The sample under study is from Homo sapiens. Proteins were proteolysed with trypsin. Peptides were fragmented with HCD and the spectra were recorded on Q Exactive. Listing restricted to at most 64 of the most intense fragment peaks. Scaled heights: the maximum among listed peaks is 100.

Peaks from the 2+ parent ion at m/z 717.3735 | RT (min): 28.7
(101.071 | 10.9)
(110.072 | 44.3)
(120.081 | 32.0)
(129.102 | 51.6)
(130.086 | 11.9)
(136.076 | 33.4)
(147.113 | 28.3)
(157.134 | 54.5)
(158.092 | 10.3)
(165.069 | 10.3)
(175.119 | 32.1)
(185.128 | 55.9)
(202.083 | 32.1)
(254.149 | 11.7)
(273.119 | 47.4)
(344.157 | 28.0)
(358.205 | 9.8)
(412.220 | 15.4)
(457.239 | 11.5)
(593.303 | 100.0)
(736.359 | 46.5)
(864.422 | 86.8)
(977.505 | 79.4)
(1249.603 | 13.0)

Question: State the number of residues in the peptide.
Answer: 13 amino acid residues.

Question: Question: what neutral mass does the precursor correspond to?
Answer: 1432.732 Da = 2 × (m/z − 1.00728).

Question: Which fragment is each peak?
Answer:
175.119	y1
593.303	y5
736.359	y6
864.422	y7
977.505	y8
1249.603	y11
185.128	b2
457.239	b5
158.092	y1-NH3
254.149	b3-H2O
157.134	a2
202.083	internal SN
273.119	internal ASN
344.157	internal ASNA
101.071	Imm-Q
120.081	Imm-F

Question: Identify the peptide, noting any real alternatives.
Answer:
1. LASNALQE(+14.02)PSSFR [0.90]